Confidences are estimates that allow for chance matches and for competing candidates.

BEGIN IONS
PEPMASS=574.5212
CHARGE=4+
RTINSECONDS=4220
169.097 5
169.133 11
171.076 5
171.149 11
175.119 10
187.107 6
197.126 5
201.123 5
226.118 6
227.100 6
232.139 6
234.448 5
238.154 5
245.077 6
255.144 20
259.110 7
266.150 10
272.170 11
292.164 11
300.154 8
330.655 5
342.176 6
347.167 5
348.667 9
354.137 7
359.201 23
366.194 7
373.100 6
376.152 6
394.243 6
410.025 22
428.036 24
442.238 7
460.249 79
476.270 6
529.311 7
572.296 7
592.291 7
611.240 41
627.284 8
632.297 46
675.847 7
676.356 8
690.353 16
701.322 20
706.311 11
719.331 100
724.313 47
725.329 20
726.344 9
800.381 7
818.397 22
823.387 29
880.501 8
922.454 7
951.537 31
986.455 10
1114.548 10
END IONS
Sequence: TDHGAEIVYKS[Phospho]PVVSGDTSPR
Probability: 99%
Chemical formula: C95H152N27O37P | Monoisotopic mass: 2294.0580 Da | Precursor mass error: -1.0 ppm | Order not shown by the fragments: T1-H3, G4-E6, I7-V8, S11-V13, G16-D17
Assigned peaks: 175.119 y1+ +R, 272.170 y2+ +P, 359.201 y3+ +S, 460.249 y4+ +T, 632.297 y6+ +GD, 719.331 y7+ +S, 818.397 y8+ +V, 354.137 b3+ +TDH, 611.240 b6+ +GAE, 823.387 b8+ +IV, 986.455 b9+ +Y, 1114.548 b10+ +K, 255.144 y2-NH3+, 342.176 y3-NH3+, 442.238 y4-H2O+, 701.322 y7-H2O+, 800.381 y8-H2O+, 706.311 b7-H2O+, 592.291 b11-H3PO4++, 690.353 b13-H3PO4++, 169.097 int(VS-H2O), 169.133 int(PV-CO), 187.107 int(VS), 197.126 int(PV), 292.164 int(YK)

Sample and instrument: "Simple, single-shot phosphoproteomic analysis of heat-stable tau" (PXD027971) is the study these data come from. Organisms in this study: Macaca mulatta and Rattus norvegicus. Recorded for this sample: material: dorsolateral prefrontal cortex; time: 19.5 years of age; age group: aged, low tau phosphorylation; extract: heat-stable fraction, TiO2 phosphopeptide enrichment. The sample was digested using trypsin. The experiment used Q Exactive as its mass spectrometer.